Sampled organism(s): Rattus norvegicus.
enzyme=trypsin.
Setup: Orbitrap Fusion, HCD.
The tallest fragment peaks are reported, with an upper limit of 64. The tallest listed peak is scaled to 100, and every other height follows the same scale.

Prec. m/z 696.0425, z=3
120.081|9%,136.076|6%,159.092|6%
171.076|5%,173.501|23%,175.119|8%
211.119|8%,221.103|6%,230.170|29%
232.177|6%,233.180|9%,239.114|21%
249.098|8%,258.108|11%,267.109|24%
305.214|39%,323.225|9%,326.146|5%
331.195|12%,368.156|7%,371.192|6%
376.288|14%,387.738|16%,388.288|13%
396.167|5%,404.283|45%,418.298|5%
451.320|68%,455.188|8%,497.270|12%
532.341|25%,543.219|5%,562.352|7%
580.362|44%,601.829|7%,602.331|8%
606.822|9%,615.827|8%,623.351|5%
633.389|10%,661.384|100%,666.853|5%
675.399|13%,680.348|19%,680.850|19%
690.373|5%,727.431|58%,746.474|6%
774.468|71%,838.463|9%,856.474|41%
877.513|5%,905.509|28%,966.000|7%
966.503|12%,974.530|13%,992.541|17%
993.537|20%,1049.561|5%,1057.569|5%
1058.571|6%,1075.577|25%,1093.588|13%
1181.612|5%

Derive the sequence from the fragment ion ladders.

With a charge of 3+, the precursor at m/z 696.0425 amounts to 2085.106 Da as a neutral molecule.

Reading from the C-terminal end, the y series starts at water plus a proton (19.018):
y1 451.320: +432.302 = K(+304.21)
y2 580.362: +129.042 = E
y3 727.431: +147.069 = F
y4 856.474: +129.043 = E
y5 993.537: +137.063 = H
y7 1181.612: +188.075 = a gap (could be G + M, or S + T, in either order)
Between the last y ion and the whole peptide (MH+): 904.50 = a gap (residues unknown)

b ladder (N-terminus first), start = proton (1.007):
b1 404.283: +403.276 = V with the terminal +304.21
b2 532.341: +128.058 = Q
b3 661.384: +129.043 = E
b4 774.468: +113.084 = L/I
b5 905.509: +131.041 = M
b6 992.541: +87.032 = S
b7 1093.588: +101.047 = T

For the matched peptide, (+304.21)-VQELMSTHEFEK(+304.21), the calculated mass is 2085.106 Da. These steps cannot tell L from I.

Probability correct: 0.99
Peak labels: 661.38 -> b3, 774.47 -> b4, 451.32 -> y1, 727.43 -> y3, 404.28 -> b1, 580.36 -> y2, 856.47 -> y4, 305.21 -> tag ion, 905.51 -> b5, 532.34 -> b2, 1075.58 -> b7-H2O, 267.11 -> internal-HE, 239.11 -> internal-TH, 993.54 -> y5, 680.35 -> b9^2+, 680.85 -> b9^2+ iso1, 992.54 -> b6, 376.29 -> a1, 974.53 -> b6-H2O, 1093.59 -> b7, 497.27 -> y5^2+, 258.11 -> internal-QE, 633.39 -> a3, 606.82 -> b8-H2O^2+, 838.46 -> y4-H2O, 120.08 -> immonium F, 249.10 -> internal-HE-H2O, 615.83 -> b8^2+, 211.12 -> internal-TH-CO, 455.19 -> internal-STHE, 562.35 -> y2-H2O, 368.16 -> internal-THE, 221.10 -> internal-TH-H2O, 746.47 -> a4, 371.19 -> internal-QEL, 543.22 -> internal-HEFE, 690.37 -> prec-NH3^3+, 1181.61 -> y7, 326.15 -> internal-STH, 877.51 -> a5